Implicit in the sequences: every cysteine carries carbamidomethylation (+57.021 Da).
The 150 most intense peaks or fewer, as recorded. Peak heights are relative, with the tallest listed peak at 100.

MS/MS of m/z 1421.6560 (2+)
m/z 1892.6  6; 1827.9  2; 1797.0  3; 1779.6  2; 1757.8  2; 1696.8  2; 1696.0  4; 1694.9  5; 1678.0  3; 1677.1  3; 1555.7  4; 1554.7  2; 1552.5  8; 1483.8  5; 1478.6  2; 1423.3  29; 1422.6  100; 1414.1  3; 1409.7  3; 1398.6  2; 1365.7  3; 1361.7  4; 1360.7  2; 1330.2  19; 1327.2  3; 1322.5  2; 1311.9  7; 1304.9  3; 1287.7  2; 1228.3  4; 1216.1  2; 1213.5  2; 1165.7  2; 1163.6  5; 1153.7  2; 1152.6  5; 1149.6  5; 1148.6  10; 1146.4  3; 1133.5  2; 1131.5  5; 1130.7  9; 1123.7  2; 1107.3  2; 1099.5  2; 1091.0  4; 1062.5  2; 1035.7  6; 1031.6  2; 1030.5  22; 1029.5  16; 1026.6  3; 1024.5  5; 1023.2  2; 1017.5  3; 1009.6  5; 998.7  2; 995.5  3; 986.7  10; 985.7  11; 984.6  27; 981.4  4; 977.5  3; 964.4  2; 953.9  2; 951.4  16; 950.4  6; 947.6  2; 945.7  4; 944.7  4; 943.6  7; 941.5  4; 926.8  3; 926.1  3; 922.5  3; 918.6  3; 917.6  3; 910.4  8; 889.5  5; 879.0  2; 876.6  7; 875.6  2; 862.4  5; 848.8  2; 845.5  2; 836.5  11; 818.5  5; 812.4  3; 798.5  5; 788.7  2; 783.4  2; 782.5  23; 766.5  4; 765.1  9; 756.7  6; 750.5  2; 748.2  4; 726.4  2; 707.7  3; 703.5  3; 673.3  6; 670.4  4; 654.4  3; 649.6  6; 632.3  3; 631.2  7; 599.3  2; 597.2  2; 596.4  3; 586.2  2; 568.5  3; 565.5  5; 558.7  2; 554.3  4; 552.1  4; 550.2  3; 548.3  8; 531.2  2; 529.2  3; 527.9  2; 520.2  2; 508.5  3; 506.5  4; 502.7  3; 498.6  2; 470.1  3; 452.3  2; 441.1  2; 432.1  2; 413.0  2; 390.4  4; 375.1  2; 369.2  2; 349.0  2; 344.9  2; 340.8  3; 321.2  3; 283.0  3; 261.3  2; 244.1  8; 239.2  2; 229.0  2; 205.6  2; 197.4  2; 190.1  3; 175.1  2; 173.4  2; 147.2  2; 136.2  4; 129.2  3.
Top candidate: GKPDGAAGGAPAPTPDMQAEGMADTSAATAK 0.90
Modified residues: none | Elemental formula: C116H188N34O45S2 | Precursor error: +2.3 ppm | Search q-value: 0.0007 | From protein: Pyruvate dehydrogenase E1 component subunit beta (pdhB, A0A2N9AQK6) | Protein positions: 94-124 | Organism: Methylorubrum extorquens | Order taken from the database: G1-P3, D4-A7, G9-A10, P11-A12, P13-T14, P15-D16, M17-A19, G21-T25, S26-A27, A28-A30
Fragment ions:
782.5  b10
1030.5  b13-NH3
1029.5  b13-H2O
1148.6  b14
1130.7  b14-H2O
910.4  b20 2+
548.3  y6
950.4  b12
862.4  b11-NH3
1694.9  y17
1149.6  b14 M+1
1152.6  y12
1696.0  y17 M+1
390.4  y4
283.0  b3
922.5  a12
654.4  b8
1360.7  b16
783.4  b10 M+1
1153.7  y12 M+1
1123.7  y24 2+
531.2  y6-NH3
147.2  y1
1031.6  b13-NH3 M+1

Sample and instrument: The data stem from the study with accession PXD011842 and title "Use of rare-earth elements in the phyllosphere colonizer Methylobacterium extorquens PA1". The biological material was derived from Methylorubrum extorquens PA1. Recorded for this sample: strain: PA1; material: bacterial cells. enzyme=trypsin. The mass spectrometer used was Orbitrap Fusion, with HCD as the fragmentation method. Fragment tolerance: 0.5 m/z.